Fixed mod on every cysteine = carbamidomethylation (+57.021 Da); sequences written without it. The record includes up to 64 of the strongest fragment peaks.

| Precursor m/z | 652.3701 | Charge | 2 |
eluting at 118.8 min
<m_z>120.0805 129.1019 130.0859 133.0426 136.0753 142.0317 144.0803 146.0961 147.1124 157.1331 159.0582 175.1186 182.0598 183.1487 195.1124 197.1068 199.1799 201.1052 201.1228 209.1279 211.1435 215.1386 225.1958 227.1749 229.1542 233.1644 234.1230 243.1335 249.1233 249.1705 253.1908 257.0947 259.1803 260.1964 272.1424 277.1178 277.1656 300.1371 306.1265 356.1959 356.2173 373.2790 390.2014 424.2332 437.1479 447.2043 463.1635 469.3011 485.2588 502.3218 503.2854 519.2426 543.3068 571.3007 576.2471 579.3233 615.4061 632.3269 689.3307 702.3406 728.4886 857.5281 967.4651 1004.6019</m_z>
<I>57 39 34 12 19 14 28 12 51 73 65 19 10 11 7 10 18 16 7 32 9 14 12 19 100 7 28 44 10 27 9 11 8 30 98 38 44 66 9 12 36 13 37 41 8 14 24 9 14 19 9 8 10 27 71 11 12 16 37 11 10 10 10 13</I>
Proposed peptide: (+26)-ICFELLELLK
Certainty: 0.90
Mass error: -0.1 ppm
Explained intensity: 44%
Bond coverage: 8 of 9
Protein: Splicing factor 3B subunit 1 (SF3B1, O75533)
Position in protein: 1058-1067
Peaks accounted for:
m/z 120.0805: imm. F
m/z 129.1019: y1-H2O
m/z 130.0859: y1-NH3
m/z 133.0426: imm. C(cam)
m/z 147.1124: y1
m/z 260.1964: y2
m/z 272.1424: a2
m/z 300.1371: b2
m/z 356.2173: int(ELL)
m/z 373.2790: y3
m/z 390.2014: int(FEL)
m/z 437.1479: int(CFE)
m/z 447.2043: b3
m/z 469.3011: int(LLEL)
m/z 485.2588: int(ELLE)
m/z 502.3218: y4
m/z 503.2854: int(FELL)
m/z 576.2471: b4
m/z 615.4061: y5
m/z 689.3307: b5
m/z 728.4886: y6
m/z 857.5281: y7
m/z 1004.6019: y8

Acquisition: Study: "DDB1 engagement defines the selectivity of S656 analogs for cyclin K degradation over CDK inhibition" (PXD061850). Biological source: Homo sapiens. Recorded for this sample: strain: OCI-AML5; material: cells. Digested with trypsin. Spectra were recorded on Q Exactive HF using HCD fragmentation.